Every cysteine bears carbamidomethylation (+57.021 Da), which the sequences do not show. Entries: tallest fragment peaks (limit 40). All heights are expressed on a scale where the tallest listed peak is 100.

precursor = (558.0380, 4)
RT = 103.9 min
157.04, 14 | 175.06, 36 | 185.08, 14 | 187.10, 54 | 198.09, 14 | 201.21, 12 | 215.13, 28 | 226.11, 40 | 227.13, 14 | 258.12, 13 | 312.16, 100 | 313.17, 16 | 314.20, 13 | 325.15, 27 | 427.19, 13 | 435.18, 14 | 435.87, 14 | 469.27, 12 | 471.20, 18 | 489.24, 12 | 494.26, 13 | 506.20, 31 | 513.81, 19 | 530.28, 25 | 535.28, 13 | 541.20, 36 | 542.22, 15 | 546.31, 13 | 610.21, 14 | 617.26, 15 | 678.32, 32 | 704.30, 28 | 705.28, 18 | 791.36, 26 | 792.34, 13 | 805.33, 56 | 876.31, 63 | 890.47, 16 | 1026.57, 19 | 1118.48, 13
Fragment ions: 175.06 -> y1 | 427.19 -> y3 | 541.20 -> y4 | 704.30 -> y5 | 805.33 -> y6 | 876.31 -> y7 | 1118.48 -> y9 | 215.13 -> b2 | 187.10 -> a2 | 157.04 -> y1-18 or y2^2 | 312.16 -> y2 or b3 | 542.22 -> y4 M+1
Sequences that fit: {"ITPPEKLNFAEIATYNDHR": 0.99}
Error: +0.1 ppm
Share of listed intensity explained: 48%
Bond coverage: 8 of 18
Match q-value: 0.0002
From protein: 3-phosphoshikimate 1-carboxyvinyltransferase (aroA, P0A6D4)
Position in protein: 368-386
Species: Escherichia coli
Precursor neutral mass: 2228.123 Da

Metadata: This one is from Escherichia coli. Conditions of this sample: material: cells. Peptides were generated by digestion with trypsin. Acquired on Orbitrap Fusion Lumos. Expect fragment mass errors of up to 0.5 m/z.